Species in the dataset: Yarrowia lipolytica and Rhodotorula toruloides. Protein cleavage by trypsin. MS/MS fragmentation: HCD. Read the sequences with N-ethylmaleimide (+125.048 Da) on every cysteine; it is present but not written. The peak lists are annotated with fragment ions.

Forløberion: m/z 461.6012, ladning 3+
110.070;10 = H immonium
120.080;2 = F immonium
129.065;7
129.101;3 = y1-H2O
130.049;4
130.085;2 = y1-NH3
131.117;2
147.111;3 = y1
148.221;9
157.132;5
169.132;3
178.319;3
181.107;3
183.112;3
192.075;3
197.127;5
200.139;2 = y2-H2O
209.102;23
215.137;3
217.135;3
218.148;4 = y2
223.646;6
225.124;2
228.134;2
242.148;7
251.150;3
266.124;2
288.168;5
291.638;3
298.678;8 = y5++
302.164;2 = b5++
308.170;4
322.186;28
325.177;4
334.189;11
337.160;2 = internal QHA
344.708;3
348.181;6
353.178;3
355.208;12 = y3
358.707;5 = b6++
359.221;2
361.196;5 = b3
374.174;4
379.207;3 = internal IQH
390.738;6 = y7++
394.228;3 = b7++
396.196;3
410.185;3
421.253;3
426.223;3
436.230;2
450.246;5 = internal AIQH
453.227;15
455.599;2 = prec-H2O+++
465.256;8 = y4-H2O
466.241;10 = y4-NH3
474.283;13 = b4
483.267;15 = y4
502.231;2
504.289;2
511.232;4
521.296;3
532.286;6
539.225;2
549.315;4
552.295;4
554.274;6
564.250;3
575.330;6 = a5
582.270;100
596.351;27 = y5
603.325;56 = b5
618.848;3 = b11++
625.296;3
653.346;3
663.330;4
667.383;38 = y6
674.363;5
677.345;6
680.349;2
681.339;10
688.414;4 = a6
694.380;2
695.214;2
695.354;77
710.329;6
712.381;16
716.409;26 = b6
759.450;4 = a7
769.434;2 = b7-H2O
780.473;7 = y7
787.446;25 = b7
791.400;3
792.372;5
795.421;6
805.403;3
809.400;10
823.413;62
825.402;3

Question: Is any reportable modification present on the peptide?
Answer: No, nothing to report.

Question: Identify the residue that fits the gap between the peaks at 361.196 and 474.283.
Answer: Gap of 113.087 observed, consistent with residue mass 113.084 for leucine or isoleucine (L/I).

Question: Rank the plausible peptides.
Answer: {"GRFLELAIQHAK": "99%"}

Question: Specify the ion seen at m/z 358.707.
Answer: The annotation at m/z 358.707 is b6++, which stands for the first 6 residues (GRFLEL), charge 2+.

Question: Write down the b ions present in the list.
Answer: b3, b4, b5, b6, b7 and b11.